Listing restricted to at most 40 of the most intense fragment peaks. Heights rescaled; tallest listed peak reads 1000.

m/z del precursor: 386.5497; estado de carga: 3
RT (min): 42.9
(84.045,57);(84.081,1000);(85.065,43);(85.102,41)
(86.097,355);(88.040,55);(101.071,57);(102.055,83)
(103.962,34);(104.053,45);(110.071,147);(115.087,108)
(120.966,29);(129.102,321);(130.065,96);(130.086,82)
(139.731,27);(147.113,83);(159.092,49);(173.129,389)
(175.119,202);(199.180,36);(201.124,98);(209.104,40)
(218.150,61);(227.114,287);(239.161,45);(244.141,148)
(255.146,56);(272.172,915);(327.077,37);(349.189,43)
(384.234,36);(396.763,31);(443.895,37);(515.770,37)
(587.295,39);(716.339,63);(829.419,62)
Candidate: KSILETHMAK
Chance of being right: 99%
Formula: C50H88N14O15S; Precursor error: -0.1 ppm; Cleavages seen: 6 of 9; From protein: AAA+ ATPase domain-containing protein (CHLRE_13g568400v5, A0A2K3CZG9); Protein's organism: Chlamydomonas reinhardtii; Precursor neutral mass: 1156.627 Da
Ion assignments:
(84.045,57) <immonium E-H2O>;(84.081,1000) <immonium K-NH3>;(85.065,43) <unassigned>;(85.102,41) <unassigned>
(86.097,355) <immonium L/I>;(88.040,55) <unassigned>;(101.071,57) <unassigned>;(102.055,83) <immonium E>
(103.962,34) <unassigned>;(104.053,45) <immonium M>;(110.071,147) <immonium H>;(115.087,108) <unassigned>
(120.966,29) <unassigned>;(129.102,321) <y1-H2O>;(130.065,96) <unassigned>;(130.086,82) <y1-NH3>
(139.731,27) <unassigned>;(147.113,83) <y1>;(159.092,49) <unassigned>;(173.129,389) <unassigned>
(175.119,202) <unassigned>;(199.180,36) <unassigned>;(201.124,98) <y2-NH3>;(209.104,40) <unassigned>
(218.150,61) <y2>;(227.114,287) <unassigned>;(239.161,45) <unassigned>;(244.141,148) <unassigned>
(255.146,56) <unassigned>;(272.172,915) <unassigned>;(327.077,37) <unassigned>;(349.189,43) <y3>
(384.234,36) <unassigned>;(396.763,31) <unassigned>;(443.895,37) <unassigned>;(515.770,37) <unassigned>
(587.295,39) <y5>;(716.339,63) <y6>;(829.419,62) <y7>

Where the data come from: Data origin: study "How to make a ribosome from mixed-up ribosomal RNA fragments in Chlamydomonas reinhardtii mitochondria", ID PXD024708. The material is from Chlamydomonas reinhardtii. Methanol/ammonium acetate precipitation, DTT reduction, iodoacetamide alkylation, trypsin digestion; nanoLC (C18, 160 min gradient) on Q Exactive Plus, positive mode DDA, HCD top10. Protein cleavage by trypsin.